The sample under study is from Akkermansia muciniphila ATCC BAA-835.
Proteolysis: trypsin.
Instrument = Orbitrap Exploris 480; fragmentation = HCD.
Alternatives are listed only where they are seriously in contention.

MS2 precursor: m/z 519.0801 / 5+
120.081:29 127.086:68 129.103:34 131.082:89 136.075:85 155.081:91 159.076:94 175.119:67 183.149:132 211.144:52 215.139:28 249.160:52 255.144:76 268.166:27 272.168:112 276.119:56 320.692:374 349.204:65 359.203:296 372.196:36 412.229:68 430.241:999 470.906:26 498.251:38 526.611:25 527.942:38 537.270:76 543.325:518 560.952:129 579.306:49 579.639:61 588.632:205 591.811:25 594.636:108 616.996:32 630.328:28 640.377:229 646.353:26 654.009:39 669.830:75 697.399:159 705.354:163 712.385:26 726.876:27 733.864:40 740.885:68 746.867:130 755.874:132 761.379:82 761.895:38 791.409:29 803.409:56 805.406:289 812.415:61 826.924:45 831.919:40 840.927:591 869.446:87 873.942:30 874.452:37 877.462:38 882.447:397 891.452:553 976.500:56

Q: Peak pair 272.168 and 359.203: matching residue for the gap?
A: A difference of 87.035 is observed; it matches serine (S), residue mass 87.032.

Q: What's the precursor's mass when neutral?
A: 2590.364 Da, calculated as (m/z − 1.00728) × 5.

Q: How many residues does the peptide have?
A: 24 residues in total.

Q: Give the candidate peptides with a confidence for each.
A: SALPHNKTQRFEAEATLGPLASPR
Match probability: 99%

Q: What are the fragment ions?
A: y4 = 430.241 | b15(2+) = 840.927 | b16(2+) = 891.452 | y5 = 543.325 | b16-H2O(2+) = 882.447 | y6(2+) = 320.692 | y3 = 359.203 | b14(2+) = 805.406 | y6 = 640.377 | y7 = 697.399 | int LP-CO = 183.149 | b15(3+) = 560.952 | y2 = 272.168 | b16(3+) = 594.636 | b2 = 159.076 | int GP = 155.081 | a2 = 131.082 | b14(3+) = 537.270 | y2-NH3 = 255.144 | y4-H2O = 412.229 | int GP-CO = 127.086 | b13(2+) = 740.885 | y1 = 175.119 | y7(2+) = 349.204 | b18(2+) = 976.500 | int LP = 211.144 | b15-H2O(2+) = 831.919 | imm F = 120.081 | int TL = 215.139 | int LGP = 268.166

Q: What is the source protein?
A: Lipoprotein (CXU09_03270, A0AAP8TAI8), residues 52 to 75; it is shared, with other genes numbering 1.

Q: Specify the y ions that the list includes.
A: y1, y2, y3, y4, y5, y6 and y7.

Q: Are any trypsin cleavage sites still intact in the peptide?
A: 2, located after K7 and R10.